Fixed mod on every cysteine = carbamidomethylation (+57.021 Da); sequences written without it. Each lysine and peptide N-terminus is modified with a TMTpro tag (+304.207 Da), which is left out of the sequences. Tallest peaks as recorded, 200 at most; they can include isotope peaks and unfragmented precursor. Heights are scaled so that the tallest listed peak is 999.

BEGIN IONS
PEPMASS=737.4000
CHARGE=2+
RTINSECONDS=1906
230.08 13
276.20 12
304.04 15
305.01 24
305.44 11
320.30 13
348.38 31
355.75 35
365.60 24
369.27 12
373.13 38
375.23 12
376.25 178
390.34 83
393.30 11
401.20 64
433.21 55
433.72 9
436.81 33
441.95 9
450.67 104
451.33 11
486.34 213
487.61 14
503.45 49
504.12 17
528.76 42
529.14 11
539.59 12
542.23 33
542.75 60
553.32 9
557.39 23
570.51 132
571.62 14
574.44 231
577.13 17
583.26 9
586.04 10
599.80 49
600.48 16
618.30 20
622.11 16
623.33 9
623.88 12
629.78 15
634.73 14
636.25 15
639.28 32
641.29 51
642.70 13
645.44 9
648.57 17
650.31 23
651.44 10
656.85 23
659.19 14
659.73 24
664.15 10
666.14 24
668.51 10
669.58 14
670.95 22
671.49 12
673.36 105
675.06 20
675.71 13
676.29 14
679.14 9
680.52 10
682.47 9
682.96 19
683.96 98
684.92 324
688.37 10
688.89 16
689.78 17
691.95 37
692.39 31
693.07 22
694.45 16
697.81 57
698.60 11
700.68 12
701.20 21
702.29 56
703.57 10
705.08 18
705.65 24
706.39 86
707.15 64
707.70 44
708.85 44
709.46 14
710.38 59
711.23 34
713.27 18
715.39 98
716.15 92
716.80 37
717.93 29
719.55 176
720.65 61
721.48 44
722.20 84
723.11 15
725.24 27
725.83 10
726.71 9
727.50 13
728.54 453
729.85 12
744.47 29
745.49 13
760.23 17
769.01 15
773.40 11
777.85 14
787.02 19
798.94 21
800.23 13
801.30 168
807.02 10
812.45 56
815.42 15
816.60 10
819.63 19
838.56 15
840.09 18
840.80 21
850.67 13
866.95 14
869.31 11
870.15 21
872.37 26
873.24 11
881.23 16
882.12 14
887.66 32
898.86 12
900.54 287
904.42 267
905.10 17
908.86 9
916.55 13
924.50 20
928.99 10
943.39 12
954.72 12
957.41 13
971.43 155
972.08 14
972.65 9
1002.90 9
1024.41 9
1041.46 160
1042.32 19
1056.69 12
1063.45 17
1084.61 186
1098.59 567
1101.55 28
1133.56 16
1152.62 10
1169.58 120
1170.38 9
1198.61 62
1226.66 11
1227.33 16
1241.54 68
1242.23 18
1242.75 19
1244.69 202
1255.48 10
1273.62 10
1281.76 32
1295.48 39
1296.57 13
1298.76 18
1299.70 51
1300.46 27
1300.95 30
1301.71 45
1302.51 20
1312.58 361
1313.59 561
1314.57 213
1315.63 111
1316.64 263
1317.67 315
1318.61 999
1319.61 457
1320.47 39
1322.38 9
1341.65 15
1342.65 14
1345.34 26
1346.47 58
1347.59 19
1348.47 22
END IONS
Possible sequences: {"AGHCAVAINTR": "high"}
Mods: only the fixed ones; Elemental formula: C55[13C]7H105N19[15N]2O18S; Error: +0.8 ppm; Intensity explained: 33%; Protein's organism: Mus musculus; Measured neutral mass: 1472.785 Da; Order not shown by the fragments: none
Annotation:
1098.59: y10
728.54: precursor-H2O 2+
900.54: b6
904.42: y8
574.44: y5
486.34: y4-NH3 or b7 2+
1084.61: b8
376.25: b1
801.30: b5
1041.46: y9
971.43: b7
570.51: b3
673.36: y6
450.67: b6 2+
390.34: y3
1198.61: b9
702.29: a4
433.21: b2
1299.70: b10
503.45: y4
542.23: a3
1281.76: b10-H2O
348.38: a1
744.47: y7
557.39: y5-NH3
1042.32: y9 13C
571.62: b3 13C
745.49: y7 13C

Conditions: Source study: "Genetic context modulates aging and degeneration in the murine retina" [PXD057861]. The sample analysed here came from Mus musculus. Experimental condition: material: retina; mixed conditions: nine mouse strains at 4, 12 and 18 months, both sexes, plus pooled carrier channel. Protease used: trypsin. MS2 spectra: CID, acquired on Orbitrap Eclipse. MS2 resolution: low (0.5 m/z tolerance).